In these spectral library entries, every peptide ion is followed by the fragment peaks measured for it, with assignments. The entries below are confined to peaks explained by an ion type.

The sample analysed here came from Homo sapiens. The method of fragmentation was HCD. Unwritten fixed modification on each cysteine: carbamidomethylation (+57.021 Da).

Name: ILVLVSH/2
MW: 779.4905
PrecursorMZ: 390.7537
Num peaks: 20
110.072 18 H immonium
156.077 67 y(1)
185.165 18 internal LV-CO
187.108 3 internal VS
199.181 100 a(2)
213.161 22 internal LV
225.099 35 y(2)-H2O
227.176 42 b(2)
243.110 82 y(2)
300.193 4 internal LVS
312.229 4 internal VLV
324.167 6 y(3)-H2O
326.245 6 b(3)
342.178 27 y(3)
399.260 3 internal VLVS
437.254 3 y(4)-H2O
455.263 20 y(4)
536.322 4 y(5)-H2O
554.331 37 y(5)
667.417 7 y(6)
Reliability: 99%

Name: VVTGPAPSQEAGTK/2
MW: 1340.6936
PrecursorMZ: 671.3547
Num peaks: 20
129.102 33 y(1)-H2O
130.086 10 y(1)-NH3
147.113 15 y(1)
171.149 100 a(2)
199.144 57 b(2)
226.118 22 internal GPA
240.134 16 internal VTG-H2O
256.129 38 internal TGP
258.144 22 internal VTG
300.193 11 b(3)
305.184 9 y(3)
339.204 12 b(4)-H2O
353.183 8 internal PAPS
357.216 8 b(4)
376.218 14 y(4)
409.205 50 y(8)++
493.257 31 y(10)++
505.270 10 y(5)
521.769 8 y(11)++
633.332 9 y(6)
Reliability: 99%

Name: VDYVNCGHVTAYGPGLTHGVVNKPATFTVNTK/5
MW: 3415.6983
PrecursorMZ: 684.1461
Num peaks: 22
248.160 15 y(2)
362.202 20 y(3)
378.165 27 b(3)
461.271 14 y(4)
469.161 15 internal NCGH
480.761 16 y(9)-H2O++
489.766 46 y(9)++
538.298 13 y(15)+++
562.320 14 y(5)
661.033 9 y(19)+++
680.041 11 y(20)+++
709.392 21 y(6)
738.410 24 y(14)++
806.940 21 y(15)++
810.434 41 y(7)
857.466 18 y(16)++
881.473 37 y(8)
978.527 100 y(9)
991.036 18 y(19)++
1019.556 20 y(20)++
1101.087 10 y(21)++
1187.127 11 y(23)++
Reliability: 99%

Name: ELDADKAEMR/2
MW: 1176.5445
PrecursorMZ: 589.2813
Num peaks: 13
175.120 25 y(1)
215.140 89 a(2)
225.124 14 b(2)-H2O
243.136 6 b(2)
306.160 100 y(2)
340.153 33 b(3)-H2O
411.187 8 b(4)-H2O
435.202 13 y(3)
506.239 49 y(4)
634.335 48 y(5)
749.361 40 y(6)
820.400 13 y(7)
935.428 33 y(8)
Reliability: 99%

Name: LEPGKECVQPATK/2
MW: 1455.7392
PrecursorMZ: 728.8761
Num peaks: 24
129.102 3 y(1)-H2O
147.112 2 y(1)
186.123 2 internal GK
215.138 9 a(2)
243.133 8 b(2)
248.160 4 y(2)
283.176 6 internal PGK
412.219 2 internal EPGK
416.249 12 y(4)
530.775 3 y(9)++
544.309 2 y(5)
559.285 4 y(10)++
598.806 3 y(11)-H2O++
607.812 100 y(11)++
663.328 5 y(12)-H2O++
671.317 2 internal PGKECV
672.328 3 y(12)++
803.406 4 y(7)
914.435 1 y(8)-H2O
932.447 7 y(8)
1041.503 2 b(9)
1060.540 1 y(9)
1117.562 3 y(10)
1214.614 16 y(11)
Reliability: 99%

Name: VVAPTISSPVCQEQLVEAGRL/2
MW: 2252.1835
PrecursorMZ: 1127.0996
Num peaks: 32
171.149 11 a(2)
181.096 5 internal PT-H2O
199.107 11 internal PT
199.143 30 b(2)
270.143 10 internal APT
270.181 7 b(3)
294.178 10 internal PTI-H2O
312.190 13 internal PTI
345.221 11 y(3)
399.220 9 internal PTIS
416.259 15 y(4)
450.272 6 b(5)-H2O
486.253 7 internal PTISS
545.304 24 y(5)
563.360 11 b(6)-H2O
581.358 10 b(6)
644.368 10 y(6)
749.877 12 y(13)++
757.441 9 y(7)
885.507 7 y(8)
983.502 6 y(18)-H2O++
983.993 11 y(18)-NH3++
992.509 71 y(18)++
1014.566 8 y(9)
1028.027 35 y(19)++
1142.589 7 y(10)
1302.636 20 y(11)
1498.759 100 y(13)
1585.786 44 y(14)
1672.825 91 y(15)
1983.997 12 y(18)
1985.017 18 y(18) isotope
Reliability: 99%